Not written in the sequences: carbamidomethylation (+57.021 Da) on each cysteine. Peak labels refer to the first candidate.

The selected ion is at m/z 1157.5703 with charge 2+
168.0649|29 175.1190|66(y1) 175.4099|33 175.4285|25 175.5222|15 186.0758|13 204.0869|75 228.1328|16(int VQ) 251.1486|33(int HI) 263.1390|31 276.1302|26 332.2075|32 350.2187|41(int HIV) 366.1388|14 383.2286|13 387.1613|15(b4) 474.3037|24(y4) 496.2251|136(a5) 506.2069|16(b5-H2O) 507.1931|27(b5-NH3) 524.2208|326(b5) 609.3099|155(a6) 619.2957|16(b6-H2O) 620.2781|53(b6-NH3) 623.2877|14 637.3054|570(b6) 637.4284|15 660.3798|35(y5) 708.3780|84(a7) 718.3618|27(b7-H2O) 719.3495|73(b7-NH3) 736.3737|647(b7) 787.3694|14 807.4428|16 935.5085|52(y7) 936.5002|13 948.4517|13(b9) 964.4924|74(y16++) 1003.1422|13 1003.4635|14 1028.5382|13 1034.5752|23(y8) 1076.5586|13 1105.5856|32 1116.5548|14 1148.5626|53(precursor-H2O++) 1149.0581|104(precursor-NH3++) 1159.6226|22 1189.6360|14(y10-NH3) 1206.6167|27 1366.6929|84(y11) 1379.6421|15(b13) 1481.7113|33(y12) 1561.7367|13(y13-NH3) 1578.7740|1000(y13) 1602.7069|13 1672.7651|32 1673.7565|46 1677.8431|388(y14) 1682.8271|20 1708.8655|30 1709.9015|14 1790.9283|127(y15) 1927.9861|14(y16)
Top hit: SGNQHIVPDCTAVQFWSLVR
Match confidence: 0.99
Not ruled out: none
Chemical formula: C102H156N30O30S; Monoisotopic mass: 2313.1324 Da; Precursor mass error: -2.8 ppm; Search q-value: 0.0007; Protein match: Multiple inositol polyphosphate phosphatase 1 (PSYICH_LOCUS9251, A0A9P0CY99); Organism: Psylliodes chrysocephalus; Residues the ladder does not order: S1-Q4, C10-A12, Q14-F15, S17-V19

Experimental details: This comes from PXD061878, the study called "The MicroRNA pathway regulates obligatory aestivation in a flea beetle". Taxon: Psylliodes chrysocephalus. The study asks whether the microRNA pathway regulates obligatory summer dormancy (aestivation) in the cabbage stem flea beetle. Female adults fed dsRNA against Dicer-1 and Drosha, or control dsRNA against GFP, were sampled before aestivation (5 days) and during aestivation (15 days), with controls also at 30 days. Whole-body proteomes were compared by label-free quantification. Experimental condition: material: whole body, adult females (pool of 4). Proteins were subjected to digestion with trypsin. Acquisition details: instrument Q Exactive, fragmentation HCD.